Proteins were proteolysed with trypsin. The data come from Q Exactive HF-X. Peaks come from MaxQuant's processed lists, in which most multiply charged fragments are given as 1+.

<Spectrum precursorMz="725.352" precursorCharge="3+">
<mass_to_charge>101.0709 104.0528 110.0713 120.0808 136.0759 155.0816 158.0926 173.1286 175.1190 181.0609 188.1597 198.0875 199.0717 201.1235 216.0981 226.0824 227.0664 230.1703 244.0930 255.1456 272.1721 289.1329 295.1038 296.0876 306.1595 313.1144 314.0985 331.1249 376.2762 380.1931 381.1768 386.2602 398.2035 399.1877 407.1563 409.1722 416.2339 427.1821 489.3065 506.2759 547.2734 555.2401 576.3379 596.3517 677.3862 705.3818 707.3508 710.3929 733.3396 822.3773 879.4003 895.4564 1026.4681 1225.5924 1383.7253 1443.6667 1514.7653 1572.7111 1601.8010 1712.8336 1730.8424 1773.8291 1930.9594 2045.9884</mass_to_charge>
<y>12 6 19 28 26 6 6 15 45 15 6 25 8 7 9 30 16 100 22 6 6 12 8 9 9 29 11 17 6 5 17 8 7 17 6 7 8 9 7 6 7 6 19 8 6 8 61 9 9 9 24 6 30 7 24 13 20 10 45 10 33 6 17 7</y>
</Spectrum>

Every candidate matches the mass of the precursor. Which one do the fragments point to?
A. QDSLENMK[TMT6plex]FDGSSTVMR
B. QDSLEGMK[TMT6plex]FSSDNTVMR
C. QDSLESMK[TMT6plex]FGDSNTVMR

Candidate C.

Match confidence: firm, 99%
Peak assignments: 175.1190 -> y1, 306.1595 -> y2, 506.2759 -> y4, 707.3508 -> y6, 822.3773 -> y7, 879.4003 -> y8, 1026.4681 -> y9, 1383.7253 -> y10, 1514.7653 -> y11, 1601.8010 -> y12, 1730.8424 -> y13, 1930.9594 -> y15, 2045.9884 -> y16, 244.0930 -> b2, 331.1249 -> b3, 158.0926 -> y1-NH3, 289.1329 -> y2-NH3, 1712.8336 -> y13-H2O, 226.0824 -> b2-H2O, 227.0664 -> b2-NH3, 313.1144 -> b3-H2O, 314.0985 -> b3-NH3, 427.1821 -> b4-NH3, 555.2401 -> b5-H2O, 101.0709 -> a1, 216.0981 -> a2, 173.1286 -> internal SL-CO, 201.1235 -> internal SL, 407.1563 -> internal FGDS, 489.3065 -> internal MK[TMT6plex], 576.3379 -> internal SMK[TMT6plex], 677.3862 -> internal K[TMT6plex]FGD, 705.3818 -> internal ESMK[TMT6plex], 104.0528 -> immonium M, 120.0808 -> immonium F, 230.1703 -> whole tag